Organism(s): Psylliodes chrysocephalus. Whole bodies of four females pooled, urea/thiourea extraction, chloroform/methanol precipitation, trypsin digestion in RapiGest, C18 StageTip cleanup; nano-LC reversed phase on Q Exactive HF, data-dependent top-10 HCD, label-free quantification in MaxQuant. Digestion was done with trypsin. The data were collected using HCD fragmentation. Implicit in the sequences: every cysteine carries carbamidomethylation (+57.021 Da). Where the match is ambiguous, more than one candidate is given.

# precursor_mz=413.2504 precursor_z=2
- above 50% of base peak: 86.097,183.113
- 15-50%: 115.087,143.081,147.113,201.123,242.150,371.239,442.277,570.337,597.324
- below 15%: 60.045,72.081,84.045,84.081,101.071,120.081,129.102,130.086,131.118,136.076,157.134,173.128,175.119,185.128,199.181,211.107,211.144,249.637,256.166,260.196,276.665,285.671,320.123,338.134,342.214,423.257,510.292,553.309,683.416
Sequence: AALQAPVR (98%)
Monoisotopic mass: 824.4868 Da
Mass error: -0.7 ppm
Intensity explained: 57%
Bond coverage: 5 of 7
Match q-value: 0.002
Observed mass: 824.486 Da
Ions assigned: {"immonium L/I": 86.097, "y4+": 442.277, "y5+": 570.337, "y3+": 371.239, "a2+": 115.087, "b2+": 143.081, "int. LQ": 242.150, "y1+": 175.119, "immonium V": 72.081, "b3+": 256.166, "immonium Q": 101.071, "int. AL-CO": 157.134, "y6++": 342.214, "y5-NH3+": 553.309, "y6+": 683.416, "immonium Q-NH3": 84.045, "y5++": 285.671, "int. AL": 185.128}